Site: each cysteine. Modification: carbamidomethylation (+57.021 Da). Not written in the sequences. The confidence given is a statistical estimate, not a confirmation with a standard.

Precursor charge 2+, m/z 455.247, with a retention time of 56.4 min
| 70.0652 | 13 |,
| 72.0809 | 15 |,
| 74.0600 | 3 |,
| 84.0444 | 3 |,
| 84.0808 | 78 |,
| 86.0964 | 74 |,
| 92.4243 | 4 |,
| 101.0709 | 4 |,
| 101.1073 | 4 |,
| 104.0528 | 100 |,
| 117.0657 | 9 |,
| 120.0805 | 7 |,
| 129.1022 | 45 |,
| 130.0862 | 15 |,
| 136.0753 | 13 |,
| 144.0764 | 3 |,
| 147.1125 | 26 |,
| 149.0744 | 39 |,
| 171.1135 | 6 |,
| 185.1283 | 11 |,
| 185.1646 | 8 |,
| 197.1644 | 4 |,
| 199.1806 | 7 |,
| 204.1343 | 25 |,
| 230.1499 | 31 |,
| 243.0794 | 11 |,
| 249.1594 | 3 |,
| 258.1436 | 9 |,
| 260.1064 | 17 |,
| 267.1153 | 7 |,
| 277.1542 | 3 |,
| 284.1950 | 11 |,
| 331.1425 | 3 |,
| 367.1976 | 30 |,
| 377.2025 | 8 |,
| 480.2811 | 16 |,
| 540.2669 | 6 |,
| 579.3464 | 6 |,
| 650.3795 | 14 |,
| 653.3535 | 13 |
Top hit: MQAVIYGK
Posterior probability: 0.99
Mods: none | Bond coverage: 6 of 7 | Measured neutral mass: 908.479 Da
Interpreted peaks: 147.1125 = y1 | 204.1343 = y2 | 367.1976 = y3 | 480.2811 = y4 | 579.3464 = y5 | 650.3795 = y6 | 260.1064 = b2 | 331.1425 = b3 | 129.1022 = y1-H2O | 130.0862 = y1-NH3 | 243.0794 = b2-NH3 | 171.1135 = internal AV | 249.1594 = internal IY-CO | 277.1542 = internal IY | 284.1950 = internal AVI | 72.0809 = imm V | 84.0444 = imm Q-NH3 | 84.0808 = imm K-NH3 | 86.0964 = imm L/I | 101.0709 = imm Q | 101.1073 = imm K | 104.0528 = imm M | 136.0753 = imm Y

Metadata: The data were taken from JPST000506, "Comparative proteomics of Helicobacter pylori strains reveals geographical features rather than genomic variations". Enzyme: trypsin.